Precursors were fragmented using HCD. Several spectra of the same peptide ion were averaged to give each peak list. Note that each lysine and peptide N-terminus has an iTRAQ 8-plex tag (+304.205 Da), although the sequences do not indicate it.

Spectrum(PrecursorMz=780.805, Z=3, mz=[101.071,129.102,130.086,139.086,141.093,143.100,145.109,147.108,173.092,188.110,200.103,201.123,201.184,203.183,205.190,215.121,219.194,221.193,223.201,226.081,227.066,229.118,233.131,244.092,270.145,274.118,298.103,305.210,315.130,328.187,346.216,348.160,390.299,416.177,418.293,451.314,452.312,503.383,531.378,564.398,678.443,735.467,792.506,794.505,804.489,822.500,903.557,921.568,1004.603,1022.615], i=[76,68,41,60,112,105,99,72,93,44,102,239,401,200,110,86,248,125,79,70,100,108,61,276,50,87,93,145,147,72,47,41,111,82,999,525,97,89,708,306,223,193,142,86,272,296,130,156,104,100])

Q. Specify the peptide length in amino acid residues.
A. 16 residues long.

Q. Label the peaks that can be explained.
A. 418.29 = b1; 531.38 = b2; 451.31 = y1; 564.40 = y2; 822.50 = b5; 244.09 = internal-QD; 804.49 = b5-H2O; 201.12 = internal-VT; 678.44 = b3; 735.47 = b4; 921.57 = b6; 315.13 = internal-AQD; 305.21 = intact tag; 792.51 = y4; 903.56 = b6-H2O; 390.30 = a1; 229.12 = internal-DL; 1004.60 = b7-H2O; 200.10 = internal-AQ; 1022.62 = b7; 452.31 = y1 M+1; 173.09 = internal-TA; 503.38 = a2; 794.51 = a5; 416.18 = internal-TAQD; 101.07 = imm(Q); 328.19 = internal-DLV

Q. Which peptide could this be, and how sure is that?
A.
1) LIFGSVTAQDLVDIIK (99%)

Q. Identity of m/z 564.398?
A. m/z 564.398 represents y2, namely the last 2 residues (IK), charge 1+.

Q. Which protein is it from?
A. Large ribosomal subunit protein bL9c (RPL9, P25864), residues 138 to 153.

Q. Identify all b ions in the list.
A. b1, b2, b3, b4, b5, b6 and b7.

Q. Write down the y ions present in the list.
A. y1, y2 and y4.